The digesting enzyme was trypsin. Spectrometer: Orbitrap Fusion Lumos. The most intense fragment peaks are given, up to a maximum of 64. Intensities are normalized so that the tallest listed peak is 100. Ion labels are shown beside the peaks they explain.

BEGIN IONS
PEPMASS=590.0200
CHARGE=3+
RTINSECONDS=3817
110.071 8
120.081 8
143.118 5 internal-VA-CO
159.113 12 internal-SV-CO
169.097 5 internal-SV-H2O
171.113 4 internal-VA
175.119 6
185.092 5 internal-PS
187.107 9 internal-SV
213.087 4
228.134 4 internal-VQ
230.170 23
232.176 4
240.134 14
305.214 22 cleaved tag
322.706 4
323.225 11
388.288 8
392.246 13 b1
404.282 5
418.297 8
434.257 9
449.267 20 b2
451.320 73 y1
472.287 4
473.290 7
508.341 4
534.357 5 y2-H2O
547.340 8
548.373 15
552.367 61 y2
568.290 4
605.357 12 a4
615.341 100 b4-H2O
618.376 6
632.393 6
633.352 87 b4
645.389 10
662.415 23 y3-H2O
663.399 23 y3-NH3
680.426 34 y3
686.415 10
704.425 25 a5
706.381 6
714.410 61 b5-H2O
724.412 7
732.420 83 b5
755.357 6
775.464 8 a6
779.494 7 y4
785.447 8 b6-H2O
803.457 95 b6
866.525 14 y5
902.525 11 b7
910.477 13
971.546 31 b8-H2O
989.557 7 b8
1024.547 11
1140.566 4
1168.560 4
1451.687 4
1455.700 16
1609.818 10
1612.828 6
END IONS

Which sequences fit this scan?
(+304.21)-SGPSVAVSVQTK(+304.21) (very strong, 99%)

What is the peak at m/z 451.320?
m/z 451.320: y1, the last residue (K), charge 1+.